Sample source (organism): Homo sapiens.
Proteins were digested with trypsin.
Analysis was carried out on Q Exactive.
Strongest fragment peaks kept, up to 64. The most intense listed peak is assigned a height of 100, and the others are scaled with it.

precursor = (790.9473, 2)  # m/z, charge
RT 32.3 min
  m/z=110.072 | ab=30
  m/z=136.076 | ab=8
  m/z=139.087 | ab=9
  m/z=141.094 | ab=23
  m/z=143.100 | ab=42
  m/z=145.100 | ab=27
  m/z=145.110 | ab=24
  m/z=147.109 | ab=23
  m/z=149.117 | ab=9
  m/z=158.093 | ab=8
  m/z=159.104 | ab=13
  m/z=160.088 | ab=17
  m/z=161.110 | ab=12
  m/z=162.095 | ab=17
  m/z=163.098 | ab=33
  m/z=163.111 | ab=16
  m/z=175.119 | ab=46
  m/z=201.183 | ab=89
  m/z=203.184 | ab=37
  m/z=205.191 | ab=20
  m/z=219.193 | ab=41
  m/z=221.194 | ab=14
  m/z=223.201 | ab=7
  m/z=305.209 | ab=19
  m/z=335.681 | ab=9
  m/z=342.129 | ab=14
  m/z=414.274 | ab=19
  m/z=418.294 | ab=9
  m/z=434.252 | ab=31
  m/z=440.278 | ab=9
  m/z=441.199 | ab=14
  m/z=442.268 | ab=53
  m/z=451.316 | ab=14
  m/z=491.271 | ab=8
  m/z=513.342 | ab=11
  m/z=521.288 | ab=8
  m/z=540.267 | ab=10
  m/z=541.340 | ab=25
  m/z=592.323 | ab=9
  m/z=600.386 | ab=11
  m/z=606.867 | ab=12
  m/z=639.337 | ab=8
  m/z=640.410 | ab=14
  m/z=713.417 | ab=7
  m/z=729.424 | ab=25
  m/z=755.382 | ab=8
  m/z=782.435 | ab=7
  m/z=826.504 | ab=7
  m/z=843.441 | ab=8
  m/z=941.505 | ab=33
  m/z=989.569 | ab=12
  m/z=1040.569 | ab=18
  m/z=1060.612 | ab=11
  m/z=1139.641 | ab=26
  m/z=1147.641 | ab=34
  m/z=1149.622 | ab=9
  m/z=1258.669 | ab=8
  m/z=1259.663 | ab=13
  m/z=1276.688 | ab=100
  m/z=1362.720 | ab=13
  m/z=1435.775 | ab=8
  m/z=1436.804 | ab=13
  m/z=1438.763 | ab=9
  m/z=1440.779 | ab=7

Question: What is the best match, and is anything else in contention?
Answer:
1. (+304.21)-HVVPN(+0.98)EVVVQR (90%)

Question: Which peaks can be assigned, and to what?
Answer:
  110.072 immonium H
  158.093 y(1)-NH3+
  175.119 y(1)+
  342.129 internal PN(+0.98)E
  414.274 a(1)+
  441.199 internal VPN(+0.98)E
  442.268 b(1)+
  491.271 b(6)++
  513.342 a(2)+
  540.267 internal PN(+0.98)EVV
  541.340 b(2)+
  600.386 y(5)+
  639.337 internal PN(+0.98)EVVV
  640.410 b(3)+
  729.424 y(6)+
  782.435 precursor-NH3++
  941.505 y(8)+
  1040.569 y(9)+
  1139.641 y(10)+

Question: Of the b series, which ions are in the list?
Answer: b1, b2, b3 and b6.